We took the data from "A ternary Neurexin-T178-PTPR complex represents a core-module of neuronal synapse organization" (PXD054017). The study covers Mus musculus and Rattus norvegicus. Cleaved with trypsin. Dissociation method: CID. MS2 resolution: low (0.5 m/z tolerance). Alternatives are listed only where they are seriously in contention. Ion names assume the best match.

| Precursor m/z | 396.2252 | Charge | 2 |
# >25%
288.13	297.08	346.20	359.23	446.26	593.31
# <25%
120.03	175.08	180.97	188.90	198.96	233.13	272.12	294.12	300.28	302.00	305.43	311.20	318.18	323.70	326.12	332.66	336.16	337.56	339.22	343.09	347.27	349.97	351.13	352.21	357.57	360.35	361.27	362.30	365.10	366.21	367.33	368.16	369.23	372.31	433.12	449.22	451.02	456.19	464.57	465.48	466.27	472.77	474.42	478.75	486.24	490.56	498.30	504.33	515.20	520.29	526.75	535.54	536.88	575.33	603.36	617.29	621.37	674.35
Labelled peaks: 175.08 [y1], 288.13 [y2], 359.23 [y3], 446.26 [y4], 593.31 [y5], 297.08 [y5++], 332.66 [y6++], 198.96 [b2], 346.20 [b3], 433.12 [b4], 504.33 [b5], 617.29 [b6], 575.33 [y5-H2O], 486.24 [b5-H2O], 318.18 [a3], 120.03 [F immonium], 360.35 [y3 13C]
Likeliest peptide: [Formyl]-VAFSALR
Confidence in the match: 0.45
Other candidates: [Formyl]-VAFSAIR, probability 0.45
I/L variants: identical fragment masses.